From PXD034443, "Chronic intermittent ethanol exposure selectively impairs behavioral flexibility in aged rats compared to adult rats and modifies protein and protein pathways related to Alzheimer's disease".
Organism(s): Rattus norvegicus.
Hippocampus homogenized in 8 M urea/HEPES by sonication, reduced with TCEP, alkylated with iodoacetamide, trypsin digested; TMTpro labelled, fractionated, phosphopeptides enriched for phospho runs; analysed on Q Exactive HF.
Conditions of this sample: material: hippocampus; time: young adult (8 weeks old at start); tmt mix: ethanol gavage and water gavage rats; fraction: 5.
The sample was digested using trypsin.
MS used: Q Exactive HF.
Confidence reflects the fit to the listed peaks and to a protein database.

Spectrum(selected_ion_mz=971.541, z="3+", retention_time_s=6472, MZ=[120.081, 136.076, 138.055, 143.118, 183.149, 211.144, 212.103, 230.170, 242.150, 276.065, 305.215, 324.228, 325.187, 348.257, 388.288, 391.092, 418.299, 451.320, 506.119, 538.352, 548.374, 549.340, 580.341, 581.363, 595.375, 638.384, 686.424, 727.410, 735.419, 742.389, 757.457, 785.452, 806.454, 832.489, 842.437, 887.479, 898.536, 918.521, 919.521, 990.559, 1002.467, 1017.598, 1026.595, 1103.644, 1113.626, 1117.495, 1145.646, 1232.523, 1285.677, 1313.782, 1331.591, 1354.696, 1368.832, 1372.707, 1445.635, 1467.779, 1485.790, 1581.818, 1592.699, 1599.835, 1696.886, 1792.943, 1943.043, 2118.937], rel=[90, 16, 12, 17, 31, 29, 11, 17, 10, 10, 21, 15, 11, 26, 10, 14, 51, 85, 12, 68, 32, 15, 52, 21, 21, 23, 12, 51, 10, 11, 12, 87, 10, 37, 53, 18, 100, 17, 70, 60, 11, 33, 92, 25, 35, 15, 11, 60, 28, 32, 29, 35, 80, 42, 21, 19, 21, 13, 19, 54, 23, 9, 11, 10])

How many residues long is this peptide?
Peptide length = 21 residues.

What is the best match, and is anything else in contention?
[TMTpro]-LYGFLQSGDSLNPLLASFFSK[TMTpro]
Match confidence: 0.99
Other candidates: n/a

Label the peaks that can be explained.
imm. F (120.08), imm. Y (136.08), int(PL-CO) (183.15), int(PL) (211.14), int(NP) (212.10), int(LQ) (242.15), cleaved tag (305.22), int(PLL) (324.23), int(LNP) (325.19), b1 (418.30), y1 (451.32), y2 (538.35), b2 (581.36), b3 (638.38), a4 (757.46), b4 (785.45), y4 (832.49), b5 (898.54), y5 (919.52), y6 (990.56), b6 (1026.60), y7 (1103.64), b7 (1113.63), b9 (1285.68), y9 (1313.78), b10-H2O (1354.70), b10 (1372.71), b11-H2O (1467.78), b11 (1485.79), b12-H2O (1581.82), b12 (1599.84), b13 (1696.89), b14-NH3 (1792.94)